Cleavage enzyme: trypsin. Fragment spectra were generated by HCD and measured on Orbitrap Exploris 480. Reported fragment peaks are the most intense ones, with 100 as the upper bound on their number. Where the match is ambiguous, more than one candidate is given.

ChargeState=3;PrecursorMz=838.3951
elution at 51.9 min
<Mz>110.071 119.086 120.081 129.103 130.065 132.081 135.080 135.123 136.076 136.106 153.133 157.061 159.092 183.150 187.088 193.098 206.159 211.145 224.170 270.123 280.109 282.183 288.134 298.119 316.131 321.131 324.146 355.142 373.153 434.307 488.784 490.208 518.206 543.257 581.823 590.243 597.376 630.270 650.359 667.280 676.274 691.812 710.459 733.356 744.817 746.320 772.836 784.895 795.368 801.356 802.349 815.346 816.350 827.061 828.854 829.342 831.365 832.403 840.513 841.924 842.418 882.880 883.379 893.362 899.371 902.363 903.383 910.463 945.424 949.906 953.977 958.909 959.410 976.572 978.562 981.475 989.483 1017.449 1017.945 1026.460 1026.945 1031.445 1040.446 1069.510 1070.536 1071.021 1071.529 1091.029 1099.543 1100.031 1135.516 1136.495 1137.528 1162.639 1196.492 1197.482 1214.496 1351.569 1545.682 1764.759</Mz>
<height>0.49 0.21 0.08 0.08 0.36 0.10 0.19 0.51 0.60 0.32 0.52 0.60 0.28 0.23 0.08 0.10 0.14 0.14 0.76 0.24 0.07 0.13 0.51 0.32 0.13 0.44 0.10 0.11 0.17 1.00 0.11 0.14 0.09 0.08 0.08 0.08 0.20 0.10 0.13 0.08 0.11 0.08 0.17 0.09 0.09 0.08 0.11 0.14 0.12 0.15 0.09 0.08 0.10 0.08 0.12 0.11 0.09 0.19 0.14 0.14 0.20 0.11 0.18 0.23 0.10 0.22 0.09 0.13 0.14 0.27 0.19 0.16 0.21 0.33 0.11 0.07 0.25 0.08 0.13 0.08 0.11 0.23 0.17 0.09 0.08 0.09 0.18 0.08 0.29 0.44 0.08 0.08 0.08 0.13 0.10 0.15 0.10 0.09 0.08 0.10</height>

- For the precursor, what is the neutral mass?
  In daltons, 2512.163, from (m/z − 1.00728) × 3.

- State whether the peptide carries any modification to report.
  Yes, as follows: a heavy SILAC label on K21.

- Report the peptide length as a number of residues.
  21 amino acid residues.

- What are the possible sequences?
  EWGYASHNGPDHWHELYPIAK[Label:13C(6)]
P(correct): 99%

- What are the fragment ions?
  434.307 → y4
224.170 → y2
136.076 → Y immonium
153.133 → y1
288.134 → a2
135.123 → y1-H2O
110.071 → H immonium
976.572 → y8
298.119 → b2-H2O
136.106 → y1-NH3
1099.543 → y19²⁺
159.092 → W immonium
949.906 → b16-H2O²⁺
989.483 → y17²⁺
183.150 → internal PI-CO
893.362 → b15-H2O²⁺
1031.445 → b17-H2O²⁺
902.363 → b15²⁺
959.410 → b16²⁺ 13C
597.376 → y5
832.403 → p-H2O³⁺
953.977 → y16²⁺
1071.529 → y18²⁺ 13C
1040.446 → b17²⁺
373.153 → b3
710.459 → y6
958.909 → b16²⁺
1197.482 → b11-NH3
206.159 → y2-H2O
784.895 → y13²⁺
211.145 → internal PI
841.924 → y14²⁺
1162.639 → y9
650.359 → y10²⁺
910.463 → y15²⁺
282.183 → internal PIA
316.131 → b2
828.854 → b14-H2O²⁺
355.142 → b3-H2O
488.784 → y8²⁺
676.274 → b12²⁺
829.342 → b14-NH3²⁺
324.146 → internal HW
1214.496 → b11
1196.492 → b11-H2O
518.206 → b4-H2O
733.356 → y19³⁺
1071.021 → y18²⁺
1351.569 → b12
667.280 → b12-H2O²⁺
1091.029 → y19-NH3²⁺
581.823 → y9²⁺
543.257 → internal HELY
1136.495 → b19-H2O²⁺